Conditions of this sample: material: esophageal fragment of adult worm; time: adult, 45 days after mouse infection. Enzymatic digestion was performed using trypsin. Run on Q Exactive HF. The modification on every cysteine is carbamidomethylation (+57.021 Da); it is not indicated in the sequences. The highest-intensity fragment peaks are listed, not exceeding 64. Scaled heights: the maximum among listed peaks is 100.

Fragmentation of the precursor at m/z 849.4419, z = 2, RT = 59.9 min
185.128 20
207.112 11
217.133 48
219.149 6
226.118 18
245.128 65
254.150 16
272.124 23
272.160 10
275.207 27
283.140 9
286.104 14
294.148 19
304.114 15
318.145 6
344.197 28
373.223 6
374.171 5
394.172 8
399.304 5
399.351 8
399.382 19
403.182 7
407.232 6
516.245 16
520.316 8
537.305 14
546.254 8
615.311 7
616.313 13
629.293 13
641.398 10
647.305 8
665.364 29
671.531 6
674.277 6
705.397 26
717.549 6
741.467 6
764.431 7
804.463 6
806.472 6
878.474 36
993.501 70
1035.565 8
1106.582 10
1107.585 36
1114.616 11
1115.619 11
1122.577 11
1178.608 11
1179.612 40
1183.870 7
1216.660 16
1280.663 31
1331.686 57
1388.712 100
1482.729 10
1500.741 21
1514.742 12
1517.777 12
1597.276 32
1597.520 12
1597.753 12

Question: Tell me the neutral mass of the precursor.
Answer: Result 1696.869 Da; calc: (m/z − 1.00728) × 2.

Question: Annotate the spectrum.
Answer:
- y2, 294.148
- y3, 407.232
- y4, 520.316
- y6, 705.397
- y7, 804.463
- y11, 1178.608
- b2, 185.128
- b3, 272.160
- y6-CH4SO, 641.398
- y11-CH4SO, 1114.616
- b3-H2O, 254.150
- y11-CH4SO M+1, 1115.619

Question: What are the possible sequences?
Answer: AISFTGSTEVGQLIM[Oxidation]K
Conf.: very high
Next best: none close

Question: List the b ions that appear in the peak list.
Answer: b2 and b3.